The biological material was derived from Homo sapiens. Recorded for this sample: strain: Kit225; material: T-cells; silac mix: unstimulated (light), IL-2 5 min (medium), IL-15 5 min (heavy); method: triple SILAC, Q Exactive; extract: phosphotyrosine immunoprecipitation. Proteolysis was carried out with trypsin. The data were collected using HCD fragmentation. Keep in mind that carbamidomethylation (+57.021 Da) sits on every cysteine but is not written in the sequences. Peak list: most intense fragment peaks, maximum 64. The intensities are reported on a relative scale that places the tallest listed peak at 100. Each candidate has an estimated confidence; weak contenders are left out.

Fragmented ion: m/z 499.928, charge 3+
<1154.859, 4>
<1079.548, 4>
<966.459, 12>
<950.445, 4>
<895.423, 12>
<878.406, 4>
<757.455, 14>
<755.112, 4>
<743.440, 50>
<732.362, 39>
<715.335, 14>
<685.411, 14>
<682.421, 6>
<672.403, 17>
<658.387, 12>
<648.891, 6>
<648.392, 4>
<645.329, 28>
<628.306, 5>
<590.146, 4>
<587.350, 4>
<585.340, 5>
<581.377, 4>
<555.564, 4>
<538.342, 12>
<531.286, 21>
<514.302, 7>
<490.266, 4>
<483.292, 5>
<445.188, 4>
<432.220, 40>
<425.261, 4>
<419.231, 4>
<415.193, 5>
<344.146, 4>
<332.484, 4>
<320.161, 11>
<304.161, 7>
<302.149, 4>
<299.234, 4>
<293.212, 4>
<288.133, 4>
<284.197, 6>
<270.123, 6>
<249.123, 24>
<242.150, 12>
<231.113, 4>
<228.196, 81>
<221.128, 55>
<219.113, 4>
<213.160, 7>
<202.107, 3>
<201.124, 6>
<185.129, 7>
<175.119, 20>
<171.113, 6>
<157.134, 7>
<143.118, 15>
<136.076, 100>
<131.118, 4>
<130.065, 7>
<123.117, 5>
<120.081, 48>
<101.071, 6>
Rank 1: TFAVLAYSNVQER
Match confidence: 99%
Other possibilities: nothing close
Modified residues: none; Share of listed intensity explained: 62%; Cleavages seen: 11 of 12; Protein match: Protein cereblon (CRBN, Q96SW2); Position in protein: 119-131; Species: Homo sapiens; Measured neutral mass: 1496.762 Da; Residues whose order the peaks leave open: T1-F2
Peak assignments:
imm. Y: 136.08
a2: 221.13
imm. F: 120.08
y3: 432.22
y6: 732.36
y5: 645.33
b2: 249.12
y4: 531.29
y1: 175.12
internal AV-CO: 143.12
y6-NH3: 715.34
y8: 966.46
y7: 895.42
b3: 320.16
internal LA: 185.13
b5-H2O: 514.30
internal VL: 213.16
internal LA-CO: 157.13
y2: 304.16
internal AV: 171.11
imm. Q: 101.07
internal AVL: 284.20
y3-NH3: 415.19
b6-H2O: 585.34
y5-NH3: 628.31
y9: 1079.55
internal FA: 219.11
y7-NH3: 878.41
b4: 419.23
b2-H2O: 231.11
b3-H2O: 302.15